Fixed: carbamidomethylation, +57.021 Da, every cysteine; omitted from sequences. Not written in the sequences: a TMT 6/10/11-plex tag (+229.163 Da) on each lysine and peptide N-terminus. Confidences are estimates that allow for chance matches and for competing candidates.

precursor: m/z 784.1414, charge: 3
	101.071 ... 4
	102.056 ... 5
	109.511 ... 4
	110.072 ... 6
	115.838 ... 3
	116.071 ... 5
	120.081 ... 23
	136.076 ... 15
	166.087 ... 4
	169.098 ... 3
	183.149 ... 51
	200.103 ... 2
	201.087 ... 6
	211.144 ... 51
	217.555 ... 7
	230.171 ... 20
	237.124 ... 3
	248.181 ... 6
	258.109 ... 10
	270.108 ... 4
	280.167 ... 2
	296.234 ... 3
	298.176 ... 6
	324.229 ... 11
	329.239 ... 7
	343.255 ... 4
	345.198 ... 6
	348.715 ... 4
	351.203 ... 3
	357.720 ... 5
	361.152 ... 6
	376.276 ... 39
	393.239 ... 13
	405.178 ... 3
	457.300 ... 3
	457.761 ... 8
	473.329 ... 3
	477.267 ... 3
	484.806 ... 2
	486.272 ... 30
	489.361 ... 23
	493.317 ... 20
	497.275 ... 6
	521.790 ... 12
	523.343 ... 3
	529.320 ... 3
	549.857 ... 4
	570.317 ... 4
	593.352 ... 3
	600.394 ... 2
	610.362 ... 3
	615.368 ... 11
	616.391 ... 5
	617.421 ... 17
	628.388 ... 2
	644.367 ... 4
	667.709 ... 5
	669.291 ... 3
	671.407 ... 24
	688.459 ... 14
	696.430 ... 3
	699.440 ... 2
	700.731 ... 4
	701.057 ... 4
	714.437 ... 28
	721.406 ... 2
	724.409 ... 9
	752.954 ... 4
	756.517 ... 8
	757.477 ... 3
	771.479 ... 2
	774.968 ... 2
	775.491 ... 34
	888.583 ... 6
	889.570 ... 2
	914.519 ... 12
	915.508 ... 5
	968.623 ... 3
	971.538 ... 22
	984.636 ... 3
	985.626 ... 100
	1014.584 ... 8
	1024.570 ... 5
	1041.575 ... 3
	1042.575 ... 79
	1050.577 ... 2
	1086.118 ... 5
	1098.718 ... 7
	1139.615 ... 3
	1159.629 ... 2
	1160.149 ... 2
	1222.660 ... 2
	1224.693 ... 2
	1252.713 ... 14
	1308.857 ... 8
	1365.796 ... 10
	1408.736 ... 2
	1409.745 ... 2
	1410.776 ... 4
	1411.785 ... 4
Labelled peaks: 101.071 (imm(Q)), 102.056 (imm(E)), 169.098 (internal AP), 183.149 (internal PI-CO), 200.103 (internal AQ), 201.087 (internal AE), 211.144 (internal PI), 230.171 (cleaved tag), 258.109 (internal AEG), 280.167 (internal PIS-H2O), 298.176 (internal PIS), 324.229 (internal PII), 329.239 (b1), 376.276 (y1), 457.300 (b2), 484.806 (y7-NH3²⁺), 489.361 (y2), 493.317 (y7²⁺), 497.275 (internal PISAQ), 549.857 (y8²⁺), 600.394 (y3-NH3), 610.362 (internal PISAQL), 615.368 (b4), 617.421 (y3), 688.459 (y4), 696.430 (b5-H2O), 714.437 (b5), 757.477 (y5-H2O), 774.968 (y13-NH3²⁺), 775.491 (y5), 914.519 (b7), 971.538 (b8), 985.626 (y7), 1014.584 (a9), 1024.570 (b9-H2O), 1042.575 (b9), 1098.718 (y8), 1252.713 (b11), 1308.857 (y10), 1365.796 (b12)
Peptide: VQGTVAEGAPIIPISAQLK (confidence 99%)
Matched intensity: 67%
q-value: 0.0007
Measured neutral mass: 2349.402 Da

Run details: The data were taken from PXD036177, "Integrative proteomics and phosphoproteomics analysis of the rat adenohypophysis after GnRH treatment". Source species: Rattus norvegicus. The protease here was trypsin. How were the spectra acquired? On Q Exactive HF, using HCD.